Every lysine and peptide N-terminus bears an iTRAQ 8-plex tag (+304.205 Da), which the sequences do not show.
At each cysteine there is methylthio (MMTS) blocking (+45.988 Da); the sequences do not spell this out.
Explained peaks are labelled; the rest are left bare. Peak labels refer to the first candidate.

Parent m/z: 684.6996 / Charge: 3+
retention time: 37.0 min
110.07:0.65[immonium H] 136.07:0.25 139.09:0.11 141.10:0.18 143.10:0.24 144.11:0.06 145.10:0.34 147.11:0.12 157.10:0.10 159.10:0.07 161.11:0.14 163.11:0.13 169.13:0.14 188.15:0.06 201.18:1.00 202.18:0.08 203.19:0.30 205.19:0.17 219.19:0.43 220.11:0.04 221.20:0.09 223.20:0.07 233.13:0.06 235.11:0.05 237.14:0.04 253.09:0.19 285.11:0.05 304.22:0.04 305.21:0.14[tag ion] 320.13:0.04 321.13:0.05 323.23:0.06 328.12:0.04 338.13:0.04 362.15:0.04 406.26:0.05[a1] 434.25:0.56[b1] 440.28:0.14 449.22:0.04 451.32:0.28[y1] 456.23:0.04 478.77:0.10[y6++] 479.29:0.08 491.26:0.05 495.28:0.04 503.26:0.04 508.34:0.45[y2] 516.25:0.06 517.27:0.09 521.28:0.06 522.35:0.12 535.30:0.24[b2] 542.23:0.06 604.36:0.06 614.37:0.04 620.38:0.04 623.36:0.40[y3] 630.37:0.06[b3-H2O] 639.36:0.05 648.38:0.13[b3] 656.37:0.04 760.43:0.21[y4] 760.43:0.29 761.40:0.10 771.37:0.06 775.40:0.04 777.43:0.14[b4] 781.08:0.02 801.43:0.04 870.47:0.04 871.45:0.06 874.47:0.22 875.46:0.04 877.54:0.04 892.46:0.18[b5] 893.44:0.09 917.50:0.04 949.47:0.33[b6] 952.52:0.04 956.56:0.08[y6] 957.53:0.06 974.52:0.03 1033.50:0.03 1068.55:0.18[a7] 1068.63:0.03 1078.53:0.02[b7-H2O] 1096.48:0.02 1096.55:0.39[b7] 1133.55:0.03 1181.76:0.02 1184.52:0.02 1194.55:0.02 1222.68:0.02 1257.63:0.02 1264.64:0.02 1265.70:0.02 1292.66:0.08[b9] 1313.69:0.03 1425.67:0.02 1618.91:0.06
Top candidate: ETLEDGFPVHDGK
Assignment confidence: confident
Modified residues: only the fixed ones | Formula: C77[13C]14H142N22[15N]2O29 | Source protein: Heme oxygenase 2 (HMOX2, P30519) | Organism: Homo sapiens | Order not fixed by the main ion series: P8-V9

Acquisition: Taxon: Homo sapiens. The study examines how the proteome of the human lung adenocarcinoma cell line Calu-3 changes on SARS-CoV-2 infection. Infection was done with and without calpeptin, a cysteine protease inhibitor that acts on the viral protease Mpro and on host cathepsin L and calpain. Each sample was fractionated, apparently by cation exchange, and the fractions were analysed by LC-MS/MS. The sample: strain: Calu-3; material: cells. Enzyme: trypsin. Source instrument: TripleTOF 5600.